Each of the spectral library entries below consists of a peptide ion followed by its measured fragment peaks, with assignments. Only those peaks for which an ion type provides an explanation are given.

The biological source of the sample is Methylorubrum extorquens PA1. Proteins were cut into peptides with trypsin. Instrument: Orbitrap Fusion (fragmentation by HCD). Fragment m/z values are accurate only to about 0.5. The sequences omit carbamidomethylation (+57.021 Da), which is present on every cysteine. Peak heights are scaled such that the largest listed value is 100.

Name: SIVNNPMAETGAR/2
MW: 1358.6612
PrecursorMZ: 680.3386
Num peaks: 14
173.07 58 a2
201.04 45 b2
404.30 9 y4
510.26 11 b5-H2O
533.34 20 y5
604.38 17 y6
625.41 10 b6
671.33 28 precursor-H2O²⁺
735.45 14 y7
832.47 100 y8
833.46 23 y8 13C
946.60 36 y9
1060.58 39 y10
1061.47 15 y10 13C
Match confidence: 0.99

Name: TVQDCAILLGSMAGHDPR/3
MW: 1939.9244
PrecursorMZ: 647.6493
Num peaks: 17
173.13 91 a2
201.08 39 b2
272.13 100 y2
570.98 14 b11-H2O²⁺
577.64 22 y11²⁺
581.04 14 y5 or y16³⁺
641.75 12 precursor-H2O³⁺
652.27 7 y6
680.94 9 b13²⁺
806.91 8 y15²⁺
835.80 14 b16²⁺
862.33 19 y16-NH3²⁺ or y16-H2O²⁺
871.11 41 y16²⁺
927.62 26 y9
928.48 6 y9 13C
1040.56 14 y10
1153.68 8 y11
Match confidence: 0.99

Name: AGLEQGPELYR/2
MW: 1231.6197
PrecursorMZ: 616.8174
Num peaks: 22
129.13 5 b2
175.19 11 y1
242.07 20 b3
338.20 21 y2
343.21 14 a4
371.12 19 b4
422.86 13 y7-H2O²⁺
431.69 5 y7²⁺
451.25 13 y3
482.31 5 b5-NH3
499.32 6 b5
607.83 6 precursor-H2O²⁺
677.37 39 y5
678.42 13 y5 13C
717.38 3 y6-NH3
734.46 100 y6
735.51 28 y6 13C
844.48 5 y7-H2O
862.50 52 y7
863.49 15 y7 13C
991.52 29 y8
992.58 9 y8 13C
Match confidence: 0.99

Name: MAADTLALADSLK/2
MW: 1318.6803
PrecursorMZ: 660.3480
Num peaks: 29
130.23 23 y1-NH3
147.05 6 y1
175.06 82 a2
202.97 100 b2
260.18 9 y2
274.10 23 b3
347.20 13 y3
389.13 19 b4
444.36 8 y4-H2O
462.29 19 y4
472.17 10 b5-H2O
490.13 9 b5
533.29 34 y5
534.28 10 y5 13C
575.41 6 a6
585.46 7 b6-H2O
646.44 45 y6
700.33 8 y7-NH3
717.48 64 y7
718.52 18 y7 13C
830.54 40 y8
831.73 11 y8 13C
931.63 27 y9
932.71 8 y9 13C
1046.77 15 y10
1047.60 8 y10 13C
1117.72 42 y11
1118.61 15 y11 13C
1188.78 16 y12
Match confidence: 0.99

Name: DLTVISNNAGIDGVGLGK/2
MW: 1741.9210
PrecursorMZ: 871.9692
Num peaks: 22
147.17 11 y1
187.17 15 y2-NH3
200.99 47 a2
204.13 28 y2
229.22 23 b2
312.10 90 b3-H2O
330.12 72 b3
374.26 100 y4
411.21 98 b4-H2O
429.16 38 b4
443.73 15 y10²⁺
530.37 23 y6
542.32 20 b5
645.34 27 y7
815.52 52 y9
816.52 30 y9 13C
886.59 20 y10
910.46 12 b9-H2O
1000.52 11 y11
1201.66 33 y13
1314.71 19 y14
1315.85 17 y14 13C
Match confidence: 0.99